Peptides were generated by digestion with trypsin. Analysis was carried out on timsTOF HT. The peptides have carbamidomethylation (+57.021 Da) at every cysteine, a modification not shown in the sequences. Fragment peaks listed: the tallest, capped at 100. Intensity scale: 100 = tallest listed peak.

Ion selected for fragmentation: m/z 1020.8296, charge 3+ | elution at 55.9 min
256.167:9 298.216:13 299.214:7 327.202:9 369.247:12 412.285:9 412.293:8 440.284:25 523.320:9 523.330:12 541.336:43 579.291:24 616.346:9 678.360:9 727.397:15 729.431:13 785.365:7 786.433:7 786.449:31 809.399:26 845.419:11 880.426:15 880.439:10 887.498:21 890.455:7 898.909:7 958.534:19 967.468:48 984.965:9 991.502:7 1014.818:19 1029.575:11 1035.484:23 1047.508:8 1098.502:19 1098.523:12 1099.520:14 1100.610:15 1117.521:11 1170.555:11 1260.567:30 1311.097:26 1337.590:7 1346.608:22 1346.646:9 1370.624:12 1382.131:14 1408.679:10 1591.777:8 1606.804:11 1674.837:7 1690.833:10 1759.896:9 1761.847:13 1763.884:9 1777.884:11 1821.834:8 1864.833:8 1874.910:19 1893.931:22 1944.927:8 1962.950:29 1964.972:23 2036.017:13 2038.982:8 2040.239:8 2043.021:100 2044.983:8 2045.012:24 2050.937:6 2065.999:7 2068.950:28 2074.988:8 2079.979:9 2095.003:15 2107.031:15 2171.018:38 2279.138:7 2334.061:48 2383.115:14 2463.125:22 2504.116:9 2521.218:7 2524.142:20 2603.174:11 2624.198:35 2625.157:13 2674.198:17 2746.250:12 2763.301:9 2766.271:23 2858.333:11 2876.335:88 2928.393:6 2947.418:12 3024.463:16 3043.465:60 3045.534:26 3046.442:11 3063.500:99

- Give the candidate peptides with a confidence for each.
  LALAATGEYTTFHGGTVSNAMSAMVTTMAR
Estimated confidence: 0.99

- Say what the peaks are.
  256.17 (ALA internal) | 298.22 (b3) | 327.20 (ALAA internal) | 369.25 (b4) | 412.29 (a5) | 440.28 (b5) | 523.32 (b6-H2O) | 541.34 (b6) | 579.29 (y5) | 678.36 (y6) | 727.40 (b8) | 809.40 (y7) | 880.44 (y8) | 890.46 (b9) | 967.47 (y9) | 984.97 (y19^2+) | 991.50 (b10) | 1014.82 (precursor-H2O^3+) | 1035.48 (y20^2+) | 1047.51 (b21^2+) | 1098.50 (y10) | 1117.52 (b23-H2O^2+) | 1260.57 (y24^2+) | 1311.10 (y25^2+) | 1337.59 (y26-H2O^2+) | 1346.61 (y26^2+) | 1370.62 (y13) | 1382.13 (y27^2+) | 1591.78 (b16) | 1690.83 (b17) | 1759.90 (b18-H2O) | 1777.88 (b18) | 1821.83 (y18) | 1874.91 (b19-NH3) | 1944.93 (b20-H2O) | 1962.95 (b20) | 2171.02 (y21) | 2334.06 (y22) | 2383.12 (b24) | 2463.13 (y23) | 2603.17 (y25-H2O) | 2674.20 (y26-H2O) | 2746.25 (y27-NH3) | 2763.30 (y27) | 2858.33 (y28-H2O) | 2876.34 (y28) | 2947.42 (y29)

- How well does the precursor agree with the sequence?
  A theoretical m/z of 1020.8244 puts the error at +5.1 ppm.

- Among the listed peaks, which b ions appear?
  b3, b4, b5, b6, b8, b9, b10, b16, b17, b18, b20, b21 and b24.